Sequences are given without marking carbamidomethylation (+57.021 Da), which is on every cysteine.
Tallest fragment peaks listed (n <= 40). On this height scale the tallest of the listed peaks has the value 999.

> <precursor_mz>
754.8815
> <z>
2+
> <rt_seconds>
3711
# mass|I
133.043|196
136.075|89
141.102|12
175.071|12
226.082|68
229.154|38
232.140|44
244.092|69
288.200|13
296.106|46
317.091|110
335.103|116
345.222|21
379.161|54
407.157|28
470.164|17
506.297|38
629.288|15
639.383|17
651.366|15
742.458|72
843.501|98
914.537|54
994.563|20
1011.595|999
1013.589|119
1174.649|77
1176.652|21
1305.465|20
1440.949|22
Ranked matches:
  SSCYPATGNLLIGR	0.99
Mods: only the fixed ones | Chemical formula: C64H105N19O21S | Monoisotopic mass: 1507.7453 Da | Intensity explained: 77% | Cleavages seen: 8 of 13 | Organism: Drosophila melanogaster | Precursor neutral mass: 1507.748 Da
Peak identities: 1011.60 y10; 133.04 imm(C(cam)); 335.10 b3; 317.09 b3-H2O; 843.50 y8; 136.08 imm(Y); 1174.65 y11; 742.46 y7; 914.54 y9; 232.14 y2; 506.30 y10++; 345.22 y3; 994.56 y10-NH3; 175.07 b2

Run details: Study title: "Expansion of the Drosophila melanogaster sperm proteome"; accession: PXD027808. This one is from Drosophila melanogaster. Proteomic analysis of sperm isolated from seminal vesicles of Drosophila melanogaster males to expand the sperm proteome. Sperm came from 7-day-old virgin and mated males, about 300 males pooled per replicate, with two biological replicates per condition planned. Sample conditions: strain: w1118; material: sperm from seminal vesicles; time: 7 days old; medium: cornmeal medium. The protease used was trypsin. Data were collected on Q Exactive.